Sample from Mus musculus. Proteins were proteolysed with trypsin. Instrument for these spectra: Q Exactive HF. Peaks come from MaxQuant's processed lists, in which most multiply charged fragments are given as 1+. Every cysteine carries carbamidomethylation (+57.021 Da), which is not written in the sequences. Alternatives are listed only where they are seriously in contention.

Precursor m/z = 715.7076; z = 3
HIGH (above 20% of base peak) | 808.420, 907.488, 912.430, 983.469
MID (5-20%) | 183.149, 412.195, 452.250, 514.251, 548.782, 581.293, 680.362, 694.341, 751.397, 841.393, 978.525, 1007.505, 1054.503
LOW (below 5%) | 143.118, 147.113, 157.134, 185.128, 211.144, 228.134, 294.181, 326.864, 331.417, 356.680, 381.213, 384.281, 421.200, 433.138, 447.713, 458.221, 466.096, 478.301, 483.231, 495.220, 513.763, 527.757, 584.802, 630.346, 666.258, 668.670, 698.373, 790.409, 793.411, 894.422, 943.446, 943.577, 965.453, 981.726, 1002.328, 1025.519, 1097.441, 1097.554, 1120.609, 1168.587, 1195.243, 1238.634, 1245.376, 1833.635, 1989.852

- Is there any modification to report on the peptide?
  No modifications to list.

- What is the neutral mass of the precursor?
  By the relation M = (m/z − 1.00728) × 3, M is 2144.101 Da.

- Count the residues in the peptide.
  Number of residues: 22.

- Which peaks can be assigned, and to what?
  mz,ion
147.11,y1
294.18,y2
381.21,y3
452.25,y4
581.29,y5
680.36,y6
751.40,y7
808.42,y8
907.49,y9
978.53,y10
1120.61,y12
185.13,b2
698.37,b7
1025.52,b10
1238.63,b13
790.41,y8-H2O
478.30,b5-H2O
1007.51,b10-H2O
157.13,a2
183.15,int. PI-CO
211.14,int. PI
228.13,int. AVG
514.25,int. PITSD

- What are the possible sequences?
  LAPITSDPTEAAAVGAVEASFK, probability 0.99

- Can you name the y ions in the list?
  y1, y2, y3, y4, y5, y6, y7, y8, y9, y10 and y12.

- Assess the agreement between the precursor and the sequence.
  Error +0.4 ppm vs. calculated m/z 715.7073.